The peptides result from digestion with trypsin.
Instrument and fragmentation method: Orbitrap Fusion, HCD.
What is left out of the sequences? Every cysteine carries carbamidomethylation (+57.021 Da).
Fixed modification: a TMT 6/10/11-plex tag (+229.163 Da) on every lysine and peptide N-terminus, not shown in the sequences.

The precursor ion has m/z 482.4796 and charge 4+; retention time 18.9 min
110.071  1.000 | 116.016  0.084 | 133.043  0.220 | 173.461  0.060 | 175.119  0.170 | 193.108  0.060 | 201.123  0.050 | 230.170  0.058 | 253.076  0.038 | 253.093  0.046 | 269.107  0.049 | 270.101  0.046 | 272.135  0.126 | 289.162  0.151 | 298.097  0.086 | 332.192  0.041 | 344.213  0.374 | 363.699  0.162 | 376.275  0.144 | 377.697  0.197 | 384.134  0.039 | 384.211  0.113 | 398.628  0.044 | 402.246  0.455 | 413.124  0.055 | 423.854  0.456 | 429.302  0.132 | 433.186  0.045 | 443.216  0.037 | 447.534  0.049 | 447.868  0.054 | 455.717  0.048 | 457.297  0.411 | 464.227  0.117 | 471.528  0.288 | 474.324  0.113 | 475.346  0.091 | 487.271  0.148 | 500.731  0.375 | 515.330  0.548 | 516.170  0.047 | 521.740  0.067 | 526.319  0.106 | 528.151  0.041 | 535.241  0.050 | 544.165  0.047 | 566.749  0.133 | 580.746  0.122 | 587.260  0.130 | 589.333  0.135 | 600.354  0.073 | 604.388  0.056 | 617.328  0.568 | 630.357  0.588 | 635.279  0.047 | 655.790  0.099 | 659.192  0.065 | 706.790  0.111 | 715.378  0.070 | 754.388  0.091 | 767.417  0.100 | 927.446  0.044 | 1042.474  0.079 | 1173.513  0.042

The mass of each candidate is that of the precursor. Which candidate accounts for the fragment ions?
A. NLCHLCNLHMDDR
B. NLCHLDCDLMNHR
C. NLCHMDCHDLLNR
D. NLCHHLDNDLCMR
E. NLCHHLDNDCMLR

Answer: C (NLCHMDCHDLLNR). b and y ions matched: 9 for A, 9 for B, 25 for C, 9 for D and 9 for E.

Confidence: very high, 99%
Peak assignments: y1 +R at 175.119 | y2 +N at 289.162 | y3 +L at 402.246 | y4 +L at 515.330 | y5 +D at 630.357 | y6 +H at 767.417 | y6 2+ at 384.211 | y7 +C at 927.446 | y7 2+ at 464.227 | y8 +D at 1042.474 | y8 2+ at 521.740 | y9 +M at 1173.513 | y9 2+ at 587.260 | y10 2+ +H at 655.790 | b1 +N at 344.213 | b2 +L at 457.297 | b3 +C at 617.328 | b4 +H at 754.388 | b4 2+ at 377.697 | b5 2+ +M at 443.216 | b6 2+ +D at 500.731 | b7 2+ +C at 580.746 | b8 3+ +H at 433.186 | b9 2+ +D at 706.790 | b9 3+ at 471.528 | y2-NH3 at 272.135 | y7-NH3 2+ at 455.717 | a2 at 429.302 | a3 at 589.333 | int(HD) at 253.093 | int(HM) at 269.107 | int(CH-CO) at 270.101 | int(CH) at 298.097 | int(HMD) at 384.134 | int(DCH) at 413.124 | int(DCHD) at 528.151 | int(CHMD) at 544.165 | H immonium at 110.071 | C(cam) immonium at 133.043 | whole tag at 230.170